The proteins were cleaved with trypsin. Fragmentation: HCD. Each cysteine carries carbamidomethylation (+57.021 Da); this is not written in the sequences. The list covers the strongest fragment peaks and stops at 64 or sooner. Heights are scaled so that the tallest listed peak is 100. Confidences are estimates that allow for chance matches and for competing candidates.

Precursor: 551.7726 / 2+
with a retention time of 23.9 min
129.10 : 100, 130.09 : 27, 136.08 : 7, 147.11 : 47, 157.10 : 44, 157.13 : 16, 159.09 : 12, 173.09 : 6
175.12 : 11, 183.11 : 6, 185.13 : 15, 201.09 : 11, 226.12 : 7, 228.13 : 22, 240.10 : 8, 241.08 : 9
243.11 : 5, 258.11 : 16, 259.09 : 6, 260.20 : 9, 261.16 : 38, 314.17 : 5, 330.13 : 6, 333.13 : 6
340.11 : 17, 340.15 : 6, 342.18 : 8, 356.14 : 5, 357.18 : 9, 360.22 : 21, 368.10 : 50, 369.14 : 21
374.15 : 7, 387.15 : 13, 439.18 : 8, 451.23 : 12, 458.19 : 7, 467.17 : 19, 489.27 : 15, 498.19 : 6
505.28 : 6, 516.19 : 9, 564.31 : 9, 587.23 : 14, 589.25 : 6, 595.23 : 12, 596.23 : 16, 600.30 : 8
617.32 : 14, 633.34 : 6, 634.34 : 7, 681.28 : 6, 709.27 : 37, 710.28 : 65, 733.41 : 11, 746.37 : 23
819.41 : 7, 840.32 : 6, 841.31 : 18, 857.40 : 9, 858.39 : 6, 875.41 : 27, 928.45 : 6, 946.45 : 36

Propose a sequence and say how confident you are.
[Carbamyl]-LAEEQEVNK
Match probability: 99%

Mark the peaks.
a_1: 129.10
y_1-NH3: 130.09
y_1: 147.11
b_1: 157.10
internal-AE-CO: 173.09
internal-AE: 201.09
b_2: 228.13
internal-EQ-H2O: 240.10
internal-EE-H2O: 241.08
internal-EQ: 258.11
internal-EE: 259.09
y_2: 261.16
internal-AEE: 330.13
b_3: 357.18
y_3: 360.22
internal-EEQ-H2O: 369.14
internal-EEQ: 387.15
internal-AEEQ: 458.19
y_4: 489.27
internal-EEQE: 516.19
y_5-NH3: 600.30
y_5: 617.32
y_6: 746.37
y_7-H2O: 857.40
y_7-NH3: 858.39
y_7: 875.41
y_8: 946.45